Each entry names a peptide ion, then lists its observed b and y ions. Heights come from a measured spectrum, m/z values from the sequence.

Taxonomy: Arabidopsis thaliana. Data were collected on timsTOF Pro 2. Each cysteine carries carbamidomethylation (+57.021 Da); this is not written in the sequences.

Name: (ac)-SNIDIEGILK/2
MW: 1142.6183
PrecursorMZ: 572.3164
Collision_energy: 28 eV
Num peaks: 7
430.302 83 y4
472.204 50 b4
559.345 36 y5
585.288 64 b5
672.429 62 y6
787.456 100 y7
900.540 49 y8

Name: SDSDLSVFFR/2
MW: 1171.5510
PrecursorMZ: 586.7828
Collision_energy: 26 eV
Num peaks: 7
405.125 52 b4
469.256 22 y3
568.324 45 y4
655.356 100 y5
768.440 34 y6
883.467 77 y7
970.499 44 y8

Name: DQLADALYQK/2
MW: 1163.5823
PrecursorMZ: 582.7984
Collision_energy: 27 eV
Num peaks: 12
244.093 38 b2
275.171 34 y2
357.177 100 b3
428.214 40 b4
438.235 38 y3
551.319 22 y4
614.278 50 b6
622.356 37 y5
727.362 32 b7
737.383 41 y6
808.420 49 y7
921.504 33 y8

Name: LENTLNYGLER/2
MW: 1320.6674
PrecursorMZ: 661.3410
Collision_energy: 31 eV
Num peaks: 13
243.134 72 b2
304.162 88 y2
357.177 57 b3
458.225 54 b4
474.267 100 y4
571.309 36 b5
637.330 99 y5
685.352 21 b6
751.373 93 y6
848.415 34 b7
864.457 58 y7
965.505 42 y8
1079.548 28 y9

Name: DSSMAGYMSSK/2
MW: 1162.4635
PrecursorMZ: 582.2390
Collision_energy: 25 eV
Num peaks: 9
290.098 54 b3
452.217 41 y4
492.176 68 b5
615.281 54 y5
672.302 36 y6
743.339 61 y7
874.380 100 y8
930.333 22 b9
961.412 23 y9

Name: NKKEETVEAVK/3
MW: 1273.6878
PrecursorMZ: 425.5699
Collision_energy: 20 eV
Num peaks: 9
246.181 79 y2
446.261 100 y4
515.264 89 b9++
516.782 76 y9++
545.329 67 y5
646.377 46 y6
730.373 77 b6
904.462 48 y8
1029.521 37 b9

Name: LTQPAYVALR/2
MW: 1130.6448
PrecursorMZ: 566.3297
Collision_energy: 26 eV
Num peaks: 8
343.198 42 b3
359.240 27 y3
458.309 47 y4
621.372 31 y5
674.351 67 b6
692.409 41 y6
789.462 100 y7
917.520 57 y8

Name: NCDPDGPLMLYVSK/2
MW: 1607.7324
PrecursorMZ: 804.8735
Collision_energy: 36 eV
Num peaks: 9
275.081 100 b2
333.213 44 y3
390.108 73 b3
496.277 59 y4
740.401 90 y6
950.538 39 y8
1007.559 7 y9
1122.586 40 y10
1219.639 41 y11

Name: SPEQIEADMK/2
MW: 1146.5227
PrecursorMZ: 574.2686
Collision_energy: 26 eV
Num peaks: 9
393.180 59 y3
442.193 37 b4
555.277 45 b5
593.260 67 y5
684.320 100 b6
706.344 48 y6
834.403 59 y7
870.384 73 b8
963.445 56 y8

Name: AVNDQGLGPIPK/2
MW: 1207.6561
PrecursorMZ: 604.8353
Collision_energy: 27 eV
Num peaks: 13
244.166 41 y2
400.183 91 b4
454.302 86 y4
511.324 73 y5
528.241 100 b5
585.263 59 b6
624.408 33 y6
681.429 45 y7
698.347 15 b7
809.488 45 y8
924.515 48 y9
965.505 49 b10
1038.558 90 y10